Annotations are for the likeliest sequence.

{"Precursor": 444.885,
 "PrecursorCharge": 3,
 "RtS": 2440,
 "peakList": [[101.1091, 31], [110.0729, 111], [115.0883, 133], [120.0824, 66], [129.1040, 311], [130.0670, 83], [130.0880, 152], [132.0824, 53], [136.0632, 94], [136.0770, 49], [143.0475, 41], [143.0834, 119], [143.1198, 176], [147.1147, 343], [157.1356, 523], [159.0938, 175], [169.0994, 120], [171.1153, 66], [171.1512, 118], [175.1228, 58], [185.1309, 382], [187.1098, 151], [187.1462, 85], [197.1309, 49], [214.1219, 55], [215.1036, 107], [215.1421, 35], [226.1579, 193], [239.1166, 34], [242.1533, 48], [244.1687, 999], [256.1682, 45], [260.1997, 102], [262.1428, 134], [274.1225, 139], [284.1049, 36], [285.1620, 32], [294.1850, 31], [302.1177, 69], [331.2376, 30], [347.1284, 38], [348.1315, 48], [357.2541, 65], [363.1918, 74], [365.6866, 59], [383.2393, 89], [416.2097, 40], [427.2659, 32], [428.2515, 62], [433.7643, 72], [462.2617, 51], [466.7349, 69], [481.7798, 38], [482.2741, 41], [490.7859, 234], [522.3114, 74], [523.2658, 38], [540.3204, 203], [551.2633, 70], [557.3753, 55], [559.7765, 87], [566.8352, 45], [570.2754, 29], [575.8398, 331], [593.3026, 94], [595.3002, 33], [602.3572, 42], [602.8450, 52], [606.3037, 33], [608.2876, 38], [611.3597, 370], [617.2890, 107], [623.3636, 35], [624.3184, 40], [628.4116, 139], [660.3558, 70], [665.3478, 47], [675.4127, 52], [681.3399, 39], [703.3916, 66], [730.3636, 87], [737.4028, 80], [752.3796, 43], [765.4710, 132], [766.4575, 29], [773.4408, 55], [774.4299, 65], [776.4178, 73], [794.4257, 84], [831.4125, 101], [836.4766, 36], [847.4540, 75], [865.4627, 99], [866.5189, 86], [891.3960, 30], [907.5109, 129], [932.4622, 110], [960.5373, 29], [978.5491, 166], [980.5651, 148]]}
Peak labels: 147.1147 is y(1) +K | 262.1428 is y(2) +D | 363.1918 is y(3) +T | 462.2617 is y(4) +V | 593.3026 is y(5) +M | 730.3636 is y(6) +H | 365.6866 is y(6) 2+ | 831.4125 is y(7) +T | 416.2097 is y(7) 2+ | 932.4622 is y(8) +T | 466.7349 is y(8) 2+ | 559.7765 is y(9) 2+ +W | 617.2890 is y(10) 2+ +D | 215.1036 is b(2) +VD | 129.1040 is y(1)-H2O | 130.0880 is y(1)-NH3 | 551.2633 is y(9)-NH3 2+ | 608.2876 is y(10)-H2O 2+ | 187.1098 is a(2) | 101.1091 is immonium K | 110.0729 is immonium H | 159.0938 is immonium W
Rank 1: VDWTTHMVTDK (confidence 0.99)
Modifications: none; Residues the ladder does not order: none
Likely co-fragmented peptide: IAAVNTHASLLPK, charge 3, m/z 445.60; its peaks: 185.1309 is b(2) | 244.1687 is y(2) | 256.1682 is b(3) | 357.2541 is y(3) | 557.3753 is y(5) | 628.4116 is y(6) | 765.4710 is y(7) | 865.4627 is b(9) | 866.5189 is y(8) | 978.5491 is b(10) | 980.5651 is y(9)

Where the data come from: Sample details: material: bacterial cells; medium: meat simulation medium; time: exponential growth phase. Proteins were proteolysed with trypsin. Setup: Q Exactive HF-X, HCD.